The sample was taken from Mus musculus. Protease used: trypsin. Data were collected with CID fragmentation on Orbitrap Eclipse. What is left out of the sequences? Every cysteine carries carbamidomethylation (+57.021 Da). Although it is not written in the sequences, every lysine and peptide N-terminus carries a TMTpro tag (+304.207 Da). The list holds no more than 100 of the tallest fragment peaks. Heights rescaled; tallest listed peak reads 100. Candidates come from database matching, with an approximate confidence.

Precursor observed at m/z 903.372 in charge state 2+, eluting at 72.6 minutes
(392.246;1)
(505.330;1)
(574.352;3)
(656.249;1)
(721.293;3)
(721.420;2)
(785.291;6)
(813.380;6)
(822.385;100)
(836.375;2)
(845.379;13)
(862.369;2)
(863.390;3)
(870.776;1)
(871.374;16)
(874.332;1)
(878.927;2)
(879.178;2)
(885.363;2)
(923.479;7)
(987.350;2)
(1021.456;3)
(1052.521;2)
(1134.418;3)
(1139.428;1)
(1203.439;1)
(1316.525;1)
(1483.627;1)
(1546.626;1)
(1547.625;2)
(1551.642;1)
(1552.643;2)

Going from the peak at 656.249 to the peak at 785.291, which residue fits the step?
With a residue mass of 129.043, glutamate (E) matches the gap of 129.042.

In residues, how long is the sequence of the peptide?
Its length is 12 residues.

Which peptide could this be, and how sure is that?
1. SLS[+79.9663]FSDEM[+15.9949]SSCR | 0.99

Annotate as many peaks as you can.
y5+ (656.25) | y6+ (785.29) | y8+ (987.35) | y9+ (1134.42) | b1+ (392.25) | b2+ (505.33) | b6+ (1021.46) | y6-CH4SO+ (721.29) | y10-H3PO4+ (1203.44) | y11-H3PO4+ (1316.53) | b3-H3PO4+ (574.35) | b4-H3PO4+ (721.42) | b6-H3PO4+ (923.48) | b7-H3PO4+ (1052.52) | p-CH4SO++ (871.37)

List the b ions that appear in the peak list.
b1, b2 and b6.

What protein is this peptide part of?
Protein FAM53B (Fam53b, Q8BGR5), residues 117 to 128.

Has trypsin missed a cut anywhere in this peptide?
No site was missed.

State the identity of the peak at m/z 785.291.
m/z 785.291 corresponds to y6+, i.e. the last 6 residues (EMSSCR), charge 1+.